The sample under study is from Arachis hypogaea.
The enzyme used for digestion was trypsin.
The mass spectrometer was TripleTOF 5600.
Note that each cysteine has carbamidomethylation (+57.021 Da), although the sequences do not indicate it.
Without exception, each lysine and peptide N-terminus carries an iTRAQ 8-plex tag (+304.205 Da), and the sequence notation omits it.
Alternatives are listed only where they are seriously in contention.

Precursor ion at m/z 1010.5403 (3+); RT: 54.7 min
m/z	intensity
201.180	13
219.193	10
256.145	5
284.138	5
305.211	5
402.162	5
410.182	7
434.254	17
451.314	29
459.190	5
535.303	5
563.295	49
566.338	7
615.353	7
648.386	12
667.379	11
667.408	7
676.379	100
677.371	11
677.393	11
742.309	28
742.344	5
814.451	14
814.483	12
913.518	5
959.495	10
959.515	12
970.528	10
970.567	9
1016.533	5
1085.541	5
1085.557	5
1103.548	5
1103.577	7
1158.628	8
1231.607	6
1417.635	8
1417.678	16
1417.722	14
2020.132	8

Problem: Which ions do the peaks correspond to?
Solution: 451.31 (y1 +K); 566.34 (y2 +D); 667.38 (y3 +T); 814.45 (y4 +F); 913.52 (y5 +V); 970.57 (y6 +G); 1158.63 (y8 +ST); 434.25 (b1 +E); 563.30 (b2 +E); 676.38 (b3 +I); 959.52 (b5 +PW); 1016.53 (b6 +G); 1103.58 (b7 +S); 1231.61 (b9 +AG); 1417.68 (b11 +AD); 1085.56 (b7-H2O); 535.30 (a2); 648.39 (a3); 256.15 (internal PW-CO); 284.14 (internal PW); 305.21 (tag ion)

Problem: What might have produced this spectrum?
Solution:
- EEIPWGSAGADIIVESTGVFTDK, very high, 99%